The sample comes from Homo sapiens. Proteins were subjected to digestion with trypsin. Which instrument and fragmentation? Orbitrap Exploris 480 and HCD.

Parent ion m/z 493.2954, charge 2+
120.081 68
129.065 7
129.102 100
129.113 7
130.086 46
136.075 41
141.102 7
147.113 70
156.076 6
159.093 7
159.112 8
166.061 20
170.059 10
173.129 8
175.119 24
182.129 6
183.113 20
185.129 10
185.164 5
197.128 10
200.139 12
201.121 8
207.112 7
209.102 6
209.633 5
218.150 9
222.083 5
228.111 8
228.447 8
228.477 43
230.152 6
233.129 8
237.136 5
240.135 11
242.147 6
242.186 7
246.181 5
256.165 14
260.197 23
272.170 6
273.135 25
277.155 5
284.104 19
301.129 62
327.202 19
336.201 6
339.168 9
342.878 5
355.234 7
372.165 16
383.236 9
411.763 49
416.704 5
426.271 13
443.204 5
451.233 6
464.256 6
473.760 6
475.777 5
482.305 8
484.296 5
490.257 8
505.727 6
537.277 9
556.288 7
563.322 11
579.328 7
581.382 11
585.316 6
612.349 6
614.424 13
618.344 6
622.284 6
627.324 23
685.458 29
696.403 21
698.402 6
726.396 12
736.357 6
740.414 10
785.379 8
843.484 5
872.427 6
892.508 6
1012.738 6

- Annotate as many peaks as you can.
  y1-H2O 129.102
y1-NH3 130.086
immonium Y 136.075
y1 147.113
y2-H2O 242.186
internal-AAL 256.165
y2 260.197
a2 273.135
b2 301.129
internal-AALA 327.202
internal-ALAV 355.234
b3 372.165
y8²⁺ 411.763
b4 443.204
parent-H2O²⁺ 484.296
b5 556.288
y6 614.424
b6 627.324
y7 685.458
a7 698.402
b7 726.396

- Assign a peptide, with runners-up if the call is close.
  1. YHAALAVLK (confidence 0.99)

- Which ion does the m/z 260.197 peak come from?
  m/z 260.197 is labelled y2, which refers to the last 2 residues (LK), charge 1+.

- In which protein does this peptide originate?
  Peroxisomal membrane protein 4 (PXMP4, Q9Y6I8), residues 23 to 31.